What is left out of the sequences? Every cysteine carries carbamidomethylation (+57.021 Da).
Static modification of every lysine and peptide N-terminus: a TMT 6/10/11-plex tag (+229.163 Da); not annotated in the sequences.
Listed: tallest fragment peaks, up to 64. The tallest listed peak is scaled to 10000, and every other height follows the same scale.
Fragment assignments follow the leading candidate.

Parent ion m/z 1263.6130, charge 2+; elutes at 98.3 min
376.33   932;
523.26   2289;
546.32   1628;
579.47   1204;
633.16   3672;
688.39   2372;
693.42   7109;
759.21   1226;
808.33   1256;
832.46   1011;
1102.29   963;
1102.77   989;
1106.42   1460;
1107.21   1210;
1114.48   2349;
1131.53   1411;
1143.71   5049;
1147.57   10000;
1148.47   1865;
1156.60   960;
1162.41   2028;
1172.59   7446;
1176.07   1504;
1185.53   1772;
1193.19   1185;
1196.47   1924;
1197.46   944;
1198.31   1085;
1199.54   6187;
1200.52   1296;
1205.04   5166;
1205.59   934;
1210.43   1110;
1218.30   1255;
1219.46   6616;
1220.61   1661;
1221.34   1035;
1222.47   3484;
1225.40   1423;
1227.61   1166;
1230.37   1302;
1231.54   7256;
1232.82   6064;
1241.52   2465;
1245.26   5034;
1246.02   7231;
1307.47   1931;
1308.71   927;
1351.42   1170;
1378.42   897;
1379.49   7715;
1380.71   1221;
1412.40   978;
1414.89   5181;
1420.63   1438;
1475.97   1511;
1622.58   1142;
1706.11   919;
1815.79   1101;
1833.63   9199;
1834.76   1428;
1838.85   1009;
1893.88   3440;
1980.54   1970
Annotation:
- 376.33: y1
- 523.26: y2
- 546.32: b3
- 633.16: b4
- 693.42: y4
- 808.33: y5
- 1106.42: b8
- 1147.57: y8
- 1148.47: y8 iso1
- 1219.46: b9
- 1220.61: b9 iso1
- 1307.47: y9
- 1379.49: b10
- 1420.63: y10
- 1815.79: b14-H2O
- 1833.63: b14
- 1834.76: b14 iso1
- 1893.88: y14
Best match: CGVSPSCELCPNQDGIFK - 99%
PTMs: only the fixed ones
Precursor error: -0.2 ppm
Cleavages seen: 9 of 17
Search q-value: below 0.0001
From protein: PHD finger protein 14 (Phf14, Q9D4H9)
Protein positions: 372-389
Taxon: Mus musculus
Observed mass: 2525.211 Da
Residues whose order the peaks leave open: C1-V3, P5-E8, P11-Q13, G15-I16

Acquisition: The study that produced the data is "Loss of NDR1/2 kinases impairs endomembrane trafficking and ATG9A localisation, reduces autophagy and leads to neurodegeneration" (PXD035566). The sample comes from Mus musculus. The study asks how loss of the kinases NDR1 and NDR2 in neurons affects brain proteostasis, endocytosis and autophagy. Hippocampi from five neuron-specific Ndr1/2 double knockout mice and five control littermates at postnatal day 20 were TMT 10-plex labelled and analysed for total proteome and phosphoproteome. Only two runs are deposited: one high-pH fraction of the total proteome acquired with two fragmentation methods. Experimental condition: strain: C57BL/6J background; material: hippocampus; time: postnatal day 20; extract: total proteome (phospho-enrichment flow-through), high-pH reversed-phase fraction; tmt mix: 5 control and 5 Ndr1/2 double knockout hippocampi; fraction: high-pH fraction 4. The peptides come from proteins digested with trypsin. Precursors were fragmented using CID; instrument: Orbitrap Eclipse. Low-resolution MS/MS; allow 0.5 m/z on fragment masses.